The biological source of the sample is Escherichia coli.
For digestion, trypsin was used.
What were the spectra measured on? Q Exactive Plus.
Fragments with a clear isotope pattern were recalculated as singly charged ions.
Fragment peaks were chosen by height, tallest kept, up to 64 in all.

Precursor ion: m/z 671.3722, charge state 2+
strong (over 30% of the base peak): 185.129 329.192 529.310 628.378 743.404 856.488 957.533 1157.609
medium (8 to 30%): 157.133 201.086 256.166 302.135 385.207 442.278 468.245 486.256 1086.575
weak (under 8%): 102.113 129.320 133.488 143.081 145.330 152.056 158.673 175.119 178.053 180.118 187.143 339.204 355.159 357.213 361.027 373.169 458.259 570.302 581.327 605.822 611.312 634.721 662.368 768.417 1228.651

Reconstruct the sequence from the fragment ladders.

The precursor appears at m/z 671.3722 with charge 2+; its neutral mass is 1340.730 Da.

y fragments, read from the C-terminus, starting with one water and one proton (19.018):
y1 175.119: +156.101 = R
y3 329.192: +154.073 = maybe G + P; order not shown
y4 442.278: +113.086 = L/I
y5 529.310: +87.032 = S
y6 628.378: +99.068 = V
y7 743.404: +115.026 = D
y8 856.488: +113.084 = L/I
y9 957.533: +101.045 = T
y10 1086.575: +129.042 = E
y11 1157.609: +71.034 = A
y12 1228.651: +71.042 = A
MH+ - last y ion: 113.09 = L/I

Start at 1.007 (a proton) and follow the b series from the N-terminus:
b2 185.129: +184.122 = maybe A + L/I; order not shown
b3 256.166: +71.037 = A
b4 385.207: +129.041 = E
b5 486.256: +101.049 = T

So far the sequence reads LAAETLDVSL[154.073 Da]R, with masses in place of the unread parts. L stands for leucine or isoleucine, which have the same mass.

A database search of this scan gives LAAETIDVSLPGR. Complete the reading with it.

154.073 = PG (calculated 154.074)
Calculated mass 1340.730 Da; observed 1340.730 Da.

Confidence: secure
Fragment matches:
143.08: internal-AA
157.13: a2
175.12: y1
185.13: b2
201.09: internal-AE
256.17: b3
302.14: internal-AET
329.19: y3
357.21: a4
373.17: internal-AAET
385.21: b4
442.28: y4
458.26: a5
468.25: b5-18
486.26: b5
529.31: y5
570.30: y11-18^2
581.33: b6-18
605.82: y12-18^2
628.38: y6
662.37: precursor-18^2
743.40: y7
856.49: y8
957.53: y9
1086.58: y10
1157.61: y11
1228.65: y12